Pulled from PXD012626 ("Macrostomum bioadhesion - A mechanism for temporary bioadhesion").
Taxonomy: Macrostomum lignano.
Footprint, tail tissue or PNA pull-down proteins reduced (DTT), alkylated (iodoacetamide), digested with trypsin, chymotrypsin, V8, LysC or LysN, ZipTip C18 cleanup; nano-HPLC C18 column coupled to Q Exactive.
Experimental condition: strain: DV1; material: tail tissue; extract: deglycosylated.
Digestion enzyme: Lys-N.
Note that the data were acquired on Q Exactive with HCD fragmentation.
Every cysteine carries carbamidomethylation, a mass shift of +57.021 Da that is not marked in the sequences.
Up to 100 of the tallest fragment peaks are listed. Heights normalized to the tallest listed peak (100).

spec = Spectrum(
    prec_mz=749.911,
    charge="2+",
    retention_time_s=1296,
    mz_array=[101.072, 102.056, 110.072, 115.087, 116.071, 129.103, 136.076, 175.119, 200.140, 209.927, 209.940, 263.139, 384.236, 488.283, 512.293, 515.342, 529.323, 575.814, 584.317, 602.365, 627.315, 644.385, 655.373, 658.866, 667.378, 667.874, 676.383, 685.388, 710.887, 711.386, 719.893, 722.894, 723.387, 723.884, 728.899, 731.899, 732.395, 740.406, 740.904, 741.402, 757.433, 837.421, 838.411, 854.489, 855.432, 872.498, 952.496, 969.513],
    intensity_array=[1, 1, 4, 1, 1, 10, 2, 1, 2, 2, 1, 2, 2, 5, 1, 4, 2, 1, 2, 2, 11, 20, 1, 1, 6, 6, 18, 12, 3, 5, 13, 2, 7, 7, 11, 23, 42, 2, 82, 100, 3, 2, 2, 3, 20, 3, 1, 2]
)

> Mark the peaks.
101.072 (a1), 102.056 (immonium E), 200.140 (a2), 384.236 (b3), 488.283 (y4), 512.293 (b4), 575.814 (b9-17^2), 584.317 (b9^2), 627.315 (b5), 644.385 (y5), 667.378 (b11-18^2), 667.874 (b11-17^2), 676.383 (b11^2), 740.406 (b6), 740.904 (precursor-18^2), 741.402 (precursor-17^2), 837.421 (b7-18), 838.411 (b7-17), 854.489 (y7-18), 855.432 (b7), 872.498 (y7), 969.513 (y8-18)

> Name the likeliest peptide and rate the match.
* QVRQDIDRRIAE (confidence 99%)

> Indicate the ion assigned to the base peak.
The ion observed at m/z 741.402 is precursor-17^2. It represents the whole peptide after loss of ammonia.

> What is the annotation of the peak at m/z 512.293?
m/z 512.293 is identified as b4, representing the first 4 residues (QVRQ), charge 1+.

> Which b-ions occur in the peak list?
b3, b4, b5, b6, b7, b9 and b11.